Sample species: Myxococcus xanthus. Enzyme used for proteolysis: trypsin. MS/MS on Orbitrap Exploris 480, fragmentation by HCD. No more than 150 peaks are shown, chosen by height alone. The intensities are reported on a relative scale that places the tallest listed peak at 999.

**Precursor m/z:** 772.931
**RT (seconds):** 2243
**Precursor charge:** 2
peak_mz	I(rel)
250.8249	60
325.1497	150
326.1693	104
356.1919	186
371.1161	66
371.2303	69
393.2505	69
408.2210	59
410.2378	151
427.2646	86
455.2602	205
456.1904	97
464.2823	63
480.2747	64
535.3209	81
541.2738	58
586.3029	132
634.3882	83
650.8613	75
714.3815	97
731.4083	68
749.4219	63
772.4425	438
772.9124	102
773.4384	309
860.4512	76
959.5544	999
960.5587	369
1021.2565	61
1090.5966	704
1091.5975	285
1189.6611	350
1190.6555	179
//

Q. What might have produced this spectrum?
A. GGLQVMPLDVAAFVK
Reliability: secure, 99%
Other possibilities: none found

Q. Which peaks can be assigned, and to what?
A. 959.5544 is y9, 1090.5966 is y10, 960.5587 is y9+i, 1189.6611 is y11, 1091.5975 is y10+i, 455.2602 is b5, 356.1919 is b4, 1190.6555 is y11+i, 586.3029 is b6, 326.1693 is PLD internal, 427.2646 is a5, 634.3882 is y6, 535.3209 is y5, 650.8613 is y12-17(2+), 393.2505 is y3, 731.4083 is y7-18, 480.2747 is y9(2+), 464.2823 is y4, 749.4219 is y7

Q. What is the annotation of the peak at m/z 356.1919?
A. The signal at m/z 356.1919 corresponds to b4, namely the first 4 residues (GGLQ), charge 1+.

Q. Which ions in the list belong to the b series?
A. b4, b5 and b6.